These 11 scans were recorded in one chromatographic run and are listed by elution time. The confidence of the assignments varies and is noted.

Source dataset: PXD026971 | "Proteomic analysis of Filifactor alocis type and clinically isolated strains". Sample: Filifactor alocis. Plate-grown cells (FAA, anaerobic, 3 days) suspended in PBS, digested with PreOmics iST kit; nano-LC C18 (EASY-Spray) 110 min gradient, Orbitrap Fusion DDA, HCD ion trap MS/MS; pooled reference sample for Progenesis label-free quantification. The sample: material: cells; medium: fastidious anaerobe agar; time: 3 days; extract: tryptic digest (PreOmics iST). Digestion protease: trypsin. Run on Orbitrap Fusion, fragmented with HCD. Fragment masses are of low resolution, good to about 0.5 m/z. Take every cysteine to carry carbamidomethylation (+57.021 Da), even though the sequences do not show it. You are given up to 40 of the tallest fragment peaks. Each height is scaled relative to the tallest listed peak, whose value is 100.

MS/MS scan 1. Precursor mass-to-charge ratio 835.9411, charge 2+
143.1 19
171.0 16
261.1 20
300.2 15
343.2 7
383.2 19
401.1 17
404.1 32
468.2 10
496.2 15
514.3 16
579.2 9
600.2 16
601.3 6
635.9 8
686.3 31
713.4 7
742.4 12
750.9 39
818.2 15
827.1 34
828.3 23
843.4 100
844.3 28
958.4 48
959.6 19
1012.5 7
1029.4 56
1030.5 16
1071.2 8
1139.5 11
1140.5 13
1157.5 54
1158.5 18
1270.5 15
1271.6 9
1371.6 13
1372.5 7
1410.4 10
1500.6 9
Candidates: {"AVETLQAN(+0.98)SRPIENK": "98%"}
Ion assignments: 843.4 [y7]; 1029.4 [y9]; 1157.5 [y10]; 958.4 [y8]; 750.9 [y13 2+]; 827.1 [parent-H2O 2+]; 686.3 [y12 2+]; 844.3 [y7 13C]; 261.1 [y2]; 959.6 [y8 13C]; 143.1 [a2]; 383.2 [b4-H2O]; 1158.5 [y10 13C]; 401.1 [b4]; 600.2 [y5]; 171.0 [b2]; 1030.5 [y9 13C]; 514.3 [b5]; 300.2 [b3]; 496.2 [b5-H2O]; 1270.5 [y11]; 1371.6 [y12]; 1140.5 [y10-NH3 or a11]; 1139.5 [y10-H2O]; 579.2 [y10 2+]; 1500.6 [y13]; 1271.6 [y11 13C]; 635.9 [y11 2+]; 1071.2 [b10]; 713.4 [b7]; 1012.5 [y9-NH3]; 1372.5 [y12 13C]; 601.3 [y5 13C]

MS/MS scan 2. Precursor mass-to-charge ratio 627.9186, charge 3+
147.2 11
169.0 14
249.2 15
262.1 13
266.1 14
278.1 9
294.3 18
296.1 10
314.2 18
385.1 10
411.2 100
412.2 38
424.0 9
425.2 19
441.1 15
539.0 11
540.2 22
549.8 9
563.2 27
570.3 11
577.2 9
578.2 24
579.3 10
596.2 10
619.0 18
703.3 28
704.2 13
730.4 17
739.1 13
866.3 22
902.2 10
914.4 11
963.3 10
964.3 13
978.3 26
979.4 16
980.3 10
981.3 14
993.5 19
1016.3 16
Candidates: {"GAHPSQ(+0.98)CYNYYDYDK": "75%", "GAHPSQCYN(+0.98)YYDYDK": "20%"}
Ion assignments under the best match: 703.3 [y5]; 563.2 [y8-H2O 2+]; 540.2 [y4]; 866.3 [y6]; 425.2 [y3]; 1016.3 [b9]; 266.1 [b3]; 704.2 [y5 13C]; 262.1 [y2]; 739.1 [b7]; 147.2 [y1]; 963.3 [y7-NH3]; 902.2 [b8]

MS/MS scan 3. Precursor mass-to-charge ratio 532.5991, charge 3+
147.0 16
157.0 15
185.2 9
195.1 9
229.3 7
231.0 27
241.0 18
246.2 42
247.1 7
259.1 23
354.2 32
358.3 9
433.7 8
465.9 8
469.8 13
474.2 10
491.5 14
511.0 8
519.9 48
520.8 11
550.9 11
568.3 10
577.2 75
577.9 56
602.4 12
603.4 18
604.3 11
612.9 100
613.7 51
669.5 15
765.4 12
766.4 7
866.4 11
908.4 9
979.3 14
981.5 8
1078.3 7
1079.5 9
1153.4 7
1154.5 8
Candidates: {"EELAN(+0.98)GDTYKVEVK": "98%"}
Ion assignments: 612.9 [y11 2+]; 577.2 [y10 2+]; 519.9 [y9 2+]; 246.2 [y2]; 354.2 [b3-H2O]; 231.0 [a2]; 259.1 [b2]; 241.0 [b2-H2O]; 147.0 [y1]; 669.5 [y12 2+]; 491.5 [y8 2+]; 765.4 [y6]; 602.4 [y5 or b11-H2O 2+]; 866.4 [y7]; 568.3 [y10-H2O 2+]; 474.2 [y4]; 433.7 [y7 2+]; 981.5 [y8]; 766.4 [y6 13C]; 1153.4 [y10]

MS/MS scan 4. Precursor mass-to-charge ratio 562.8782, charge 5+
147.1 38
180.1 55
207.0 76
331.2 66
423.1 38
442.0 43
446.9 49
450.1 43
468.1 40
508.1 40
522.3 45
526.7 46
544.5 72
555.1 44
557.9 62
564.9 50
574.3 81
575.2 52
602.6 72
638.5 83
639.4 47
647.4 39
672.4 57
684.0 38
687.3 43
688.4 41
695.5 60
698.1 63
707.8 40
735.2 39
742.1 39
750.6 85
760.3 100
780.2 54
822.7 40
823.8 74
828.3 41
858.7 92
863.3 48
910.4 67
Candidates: {"AYGVAGHRHTPEIEQSIEM(+15.99)IGGEPSK with an M+1 precursor": "90%"}
Ion assignments: 760.3 [b14 2+]; 574.3 [y6]; 207.0 [a2]; 823.8 [b15 2+]; 331.2 [y3]; 695.5 [b13 2+]; 687.3 [y7]; 147.1 [y1]

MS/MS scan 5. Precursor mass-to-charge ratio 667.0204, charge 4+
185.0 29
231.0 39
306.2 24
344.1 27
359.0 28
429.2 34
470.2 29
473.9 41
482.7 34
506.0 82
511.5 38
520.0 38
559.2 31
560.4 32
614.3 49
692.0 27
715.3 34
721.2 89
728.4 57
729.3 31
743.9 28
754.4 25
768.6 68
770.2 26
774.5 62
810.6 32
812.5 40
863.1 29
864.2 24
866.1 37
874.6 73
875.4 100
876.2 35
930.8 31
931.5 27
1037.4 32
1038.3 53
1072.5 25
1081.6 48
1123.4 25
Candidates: {"DDICSGYETHGEFDYFNGNHMR with an M+1 precursor": "99%"}
Ion assignments: 875.4 [y7]; 721.2 [y18 3+]; 774.5 [y19 3+]; 728.4 [y6]; 614.3 [y5]; 812.5 [y13 2+]; 231.0 [b2]; 876.2 [y7 13C]; 715.3 [y11 2+]; 1037.4 [y17 2+]; 729.3 [y6 13C]; 863.1 [y14 2+]; 743.9 [y12 2+]; 344.1 [b3]; 692.0 [y17 3+]; 306.2 [y2]

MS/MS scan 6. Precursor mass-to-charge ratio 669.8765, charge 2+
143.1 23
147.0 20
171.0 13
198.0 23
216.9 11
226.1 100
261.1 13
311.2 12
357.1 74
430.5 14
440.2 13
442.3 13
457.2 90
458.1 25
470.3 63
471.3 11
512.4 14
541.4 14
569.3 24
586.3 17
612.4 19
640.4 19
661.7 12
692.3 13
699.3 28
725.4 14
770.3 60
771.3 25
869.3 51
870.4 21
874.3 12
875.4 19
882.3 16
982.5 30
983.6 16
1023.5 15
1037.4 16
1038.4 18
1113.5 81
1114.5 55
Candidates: {"PQMLVAIEPVNK": "99%"}
Ion assignments: 226.1 [b2]; 457.2 [y4]; 1113.5 [y10]; 357.1 [b3]; 470.3 [b4]; 770.3 [y7]; 1114.5 [y10 13C]; 869.3 [y8]; 982.5 [y9]; 699.3 [y6]; 458.1 [y4 13C]; 771.3 [y7 13C]; 569.3 [b5]; 198.0 [a2]; 870.4 [y8 13C]; 147.0 [y1]; 640.4 [b6]; 586.3 [y5]; 983.6 [y9 13C]; 882.3 [b8]; 725.4 [a7]; 261.1 [y2]; 442.3 [a4]; 440.2 [y4-NH3]; 471.3 [b4 13C]

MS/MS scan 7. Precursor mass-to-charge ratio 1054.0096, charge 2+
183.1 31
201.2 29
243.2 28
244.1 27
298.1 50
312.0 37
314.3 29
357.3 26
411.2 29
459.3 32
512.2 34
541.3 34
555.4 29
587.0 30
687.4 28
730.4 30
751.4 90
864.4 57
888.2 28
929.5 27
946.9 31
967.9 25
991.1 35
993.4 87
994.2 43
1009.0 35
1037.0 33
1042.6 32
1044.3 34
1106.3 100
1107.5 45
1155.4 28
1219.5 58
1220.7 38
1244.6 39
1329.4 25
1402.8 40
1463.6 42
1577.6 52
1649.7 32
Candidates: {"ESLEAGGN(+0.98)EIIELTM(+15.99)DQLK": "90%"}
Ion assignments: 1106.3 [y9]; 751.4 [y6]; 993.4 [y8]; 1219.5 [y10]; 864.4 [y7]; 1577.6 [y14]; 1107.5 [y9 13C]; 1463.6 [y12]; 1220.7 [y10 13C]; 312.0 [b3-H2O]; 512.2 [b5-H2O]; 459.3 [b4]; 587.0 [b6]; 243.2 [y2-NH3]; 888.2 [b9]

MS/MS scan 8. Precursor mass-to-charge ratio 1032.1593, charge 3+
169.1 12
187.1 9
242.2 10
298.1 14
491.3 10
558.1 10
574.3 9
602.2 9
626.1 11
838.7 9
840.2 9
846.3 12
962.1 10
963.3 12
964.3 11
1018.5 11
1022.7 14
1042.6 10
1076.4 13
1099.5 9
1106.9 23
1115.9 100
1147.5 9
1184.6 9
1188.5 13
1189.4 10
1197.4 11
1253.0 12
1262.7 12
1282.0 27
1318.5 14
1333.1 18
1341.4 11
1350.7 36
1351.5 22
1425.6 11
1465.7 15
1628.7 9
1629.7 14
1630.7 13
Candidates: {"QLMAEAGYPDGQGFPTIELLYN(+0.98)TNEGHK": "35%", "QLMAEAGYPDGQGFPTIELLYNTN(+0.98)EGHK": "35%", "QLMAEAGYPDGQGFPTIELLYNTNEGHK with an M+1 precursor": "10%", "something else": "20%"}
Ion assignments under the best match: 1115.9 [y20 2+]; 1465.7 [b27-H2O 2+ or b14]; 1318.5 [y11 or b13]; 1629.7 [y14]; 1076.4 [y9 or b10]; 1188.5 [y21-H2O 2+]; 1630.7 [y14 13C]; 963.3 [y8]; 1253.0 [y23-NH3 2+ or y23-H2O 2+]; 846.3 [b8-H2O]; 1197.4 [y21 2+]; 242.2 [b2]; 187.1 [b3 2+]

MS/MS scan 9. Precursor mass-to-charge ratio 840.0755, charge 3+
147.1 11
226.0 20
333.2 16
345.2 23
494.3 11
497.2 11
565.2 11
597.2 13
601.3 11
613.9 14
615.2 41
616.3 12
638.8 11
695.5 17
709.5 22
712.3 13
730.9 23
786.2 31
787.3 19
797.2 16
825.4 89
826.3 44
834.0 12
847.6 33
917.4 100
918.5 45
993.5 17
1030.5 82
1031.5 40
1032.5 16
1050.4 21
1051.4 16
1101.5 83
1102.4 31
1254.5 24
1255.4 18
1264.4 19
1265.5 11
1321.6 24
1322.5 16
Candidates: {"SHAGFDPLPAGFGYAIMN(-17.03)DIQSVK": "60%", "SHAGFDPLPAGFGYAIMNDIQ(-17.03)SVK": "10%", "something else": "30%"}
Ion assignments under the best match: 917.4 [y8]; 825.4 [b8]; 1101.5 [y10]; 1030.5 [y9]; 918.5 [y8 13C]; 826.3 [b8 13C]; 615.2 [b6]; 1031.5 [y9 13C]; 847.6 [y16 2+]; 1102.4 [y10 13C]; 786.2 [y7]; 1321.6 [y12]; 1254.5 [b13]; 345.2 [y6 2+]; 709.5 [b14 2+]; 1050.4 [b11]; 1264.4 [y11]; 787.3 [y7 13C]; 1255.4 [b13 13C]; 993.5 [b10]; 1322.5 [y12 13C]; 1051.4 [b11 13C]; 333.2 [y3]; 712.3 [b7]; 597.2 [b6-H2O]; 834.0 [parent-H2O 3+]; 616.3 [b6 13C]; 147.1 [y1]; 497.2 [b10 2+]; 1265.5 [y11 13C]

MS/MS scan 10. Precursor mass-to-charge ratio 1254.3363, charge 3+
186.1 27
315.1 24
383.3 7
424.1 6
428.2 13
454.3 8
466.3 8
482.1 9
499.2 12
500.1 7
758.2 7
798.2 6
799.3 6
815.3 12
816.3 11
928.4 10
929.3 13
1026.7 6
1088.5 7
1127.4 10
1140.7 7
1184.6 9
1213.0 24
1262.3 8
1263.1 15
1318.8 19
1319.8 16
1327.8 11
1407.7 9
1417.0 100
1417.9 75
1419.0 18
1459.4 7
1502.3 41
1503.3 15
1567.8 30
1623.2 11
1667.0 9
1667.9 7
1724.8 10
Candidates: {"NAELAQMGIPVIVGIYGTNPAGGGYHSISPTILIAHK with an M+1 precursor": "85%", "something else": "15%"}
Ion assignments: 1417.0 [y28 2+]; 1567.8 [y31 2+]; 186.1 [b2]; 1213.0 [y24 2+]; 315.1 [b3]; 1318.8 [y26 2+ or b13-H2O]; 428.2 [b4]; 499.2 [b5]; 815.3 [b8]; 928.4 [b9]; 1127.4 [y22 2+]; 1407.7 [y28-H2O 2+]; 1667.0 [y33 2+]; 482.1 [b5-NH3]; 1184.6 [y23 2+]; 1262.3 [y25 2+]; 758.2 [b7]; 798.2 [b8-NH3]

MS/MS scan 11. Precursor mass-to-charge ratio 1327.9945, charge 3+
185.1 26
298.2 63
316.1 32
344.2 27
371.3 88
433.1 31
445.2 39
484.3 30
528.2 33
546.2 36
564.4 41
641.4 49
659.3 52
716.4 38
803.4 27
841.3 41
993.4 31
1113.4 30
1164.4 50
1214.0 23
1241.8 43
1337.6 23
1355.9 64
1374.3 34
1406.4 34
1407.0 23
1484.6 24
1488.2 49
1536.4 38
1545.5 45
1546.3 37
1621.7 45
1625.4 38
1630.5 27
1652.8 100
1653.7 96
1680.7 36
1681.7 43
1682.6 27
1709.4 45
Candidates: {"TTIFTLGSADYTVEGVAM(+15.99)KLDAPVFTQDNYTMLPVR with an M+1 precursor": "90%"}
Ion assignments: 1652.8 [y30 2+]; 371.3 [y3]; 1355.9 [y24 2+]; 298.2 [b3-H2O]; 1488.2 [y26 2+]; 1545.5 [y27 2+]; 1709.4 [y31 2+]; 1681.7 [y14 13C]; 1241.8 [y22 2+]; 564.4 [b5]; 445.2 [b4-H2O]; 716.4 [y6]; 1680.7 [y14]; 546.2 [b5-H2O]; 1406.4 [y25 2+]; 316.1 [b3]; 993.4 [y8]; 484.3 [y4]; 803.4 [b8-H2O]; 185.1 [b2-H2O]; 1484.6 [y12]; 1337.6 [y11]